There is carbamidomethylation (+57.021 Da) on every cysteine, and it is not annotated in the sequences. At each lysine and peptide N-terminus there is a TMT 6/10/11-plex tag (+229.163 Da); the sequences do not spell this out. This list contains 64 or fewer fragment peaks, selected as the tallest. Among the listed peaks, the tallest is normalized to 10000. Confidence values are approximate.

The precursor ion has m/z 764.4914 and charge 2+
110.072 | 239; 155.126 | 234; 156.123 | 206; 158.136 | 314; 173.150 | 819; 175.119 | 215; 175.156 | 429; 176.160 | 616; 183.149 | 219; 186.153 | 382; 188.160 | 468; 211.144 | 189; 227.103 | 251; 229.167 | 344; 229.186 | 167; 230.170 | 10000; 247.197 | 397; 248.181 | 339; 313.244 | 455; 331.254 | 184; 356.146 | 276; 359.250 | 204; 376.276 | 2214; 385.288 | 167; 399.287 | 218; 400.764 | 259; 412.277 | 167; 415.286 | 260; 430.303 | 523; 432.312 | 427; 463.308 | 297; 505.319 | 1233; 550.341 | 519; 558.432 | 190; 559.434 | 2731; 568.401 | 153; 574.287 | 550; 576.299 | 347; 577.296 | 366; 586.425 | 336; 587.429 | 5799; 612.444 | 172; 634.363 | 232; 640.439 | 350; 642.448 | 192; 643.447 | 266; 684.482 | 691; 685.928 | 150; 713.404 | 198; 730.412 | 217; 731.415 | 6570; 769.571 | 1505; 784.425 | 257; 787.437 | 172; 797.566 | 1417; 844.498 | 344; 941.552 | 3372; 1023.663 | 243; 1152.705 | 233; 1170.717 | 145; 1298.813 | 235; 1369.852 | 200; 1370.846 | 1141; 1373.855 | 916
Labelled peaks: {"376.276": "y1 +K", "505.319": "y2 +E", "634.363": "y3 +E", "731.415": "y4 +P", "844.498": "y5 +I", "941.552": "y6 +P", "587.429": "b1 +K", "684.482": "b2 +P", "797.566": "b3 +I", "1023.663": "b5 +PE", "1152.705": "b6 +E", "359.250": "y1-NH3", "713.404": "y4-H2O", "559.434": "a1", "769.571": "a3", "183.149": "internal-PI-CO", "211.144": "internal-PI", "227.103": "internal-PE", "356.146": "internal-PEE", "230.170": "whole tag"}
Likeliest peptide: KPIPEEK
Estimated confidence: confident
Close rivals: none in contention
PTMs: only the fixed ones; Molecular formula: C62[13C]12H125N12[15N]3O18; Calculated monoisotopic mass: 1526.9641 Da; Precursor mass error: +2.7 ppm; Bonds covered: 6 of 6; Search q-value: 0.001; Species: Mus musculus; Precursor neutral mass: 1526.968 Da; Order taken from the database: none

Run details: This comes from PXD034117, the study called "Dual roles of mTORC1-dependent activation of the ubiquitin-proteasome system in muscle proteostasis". In terms of species, the sample is from Mus musculus. The peptides result from digestion with trypsin. Source instrument: Q Exactive HF.